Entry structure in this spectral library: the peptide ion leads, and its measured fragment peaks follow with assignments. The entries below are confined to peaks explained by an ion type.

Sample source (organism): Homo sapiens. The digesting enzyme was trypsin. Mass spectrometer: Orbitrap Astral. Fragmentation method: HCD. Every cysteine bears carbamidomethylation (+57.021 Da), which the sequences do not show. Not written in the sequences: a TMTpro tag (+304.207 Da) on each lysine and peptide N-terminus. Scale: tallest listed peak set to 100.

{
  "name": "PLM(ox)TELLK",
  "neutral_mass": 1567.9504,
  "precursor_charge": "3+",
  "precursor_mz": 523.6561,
  "Mz": [564.403,515.348,451.320,662.386,677.488,892.471,763.433,487.358,203.102,941.555,305.216,231.098,745.429,598.386,213.086,907.572,806.530,699.435,330.732,282.707],
  "i": [100,97,87,38,37,25,16,15,12,11,11,10,7,6,6,6,5,5,4,4],
  "label": ["y2","b2","y1","b3","y3","b5","b4","a2","int TE-CO","b6-CH4SO","intact tag","int TE","b4-H2O","b3-CH4SO","int TE-H2O","y5","y4","b4-CH4SO","y3-NH3^2","y2^2"]
}
Reliability: firm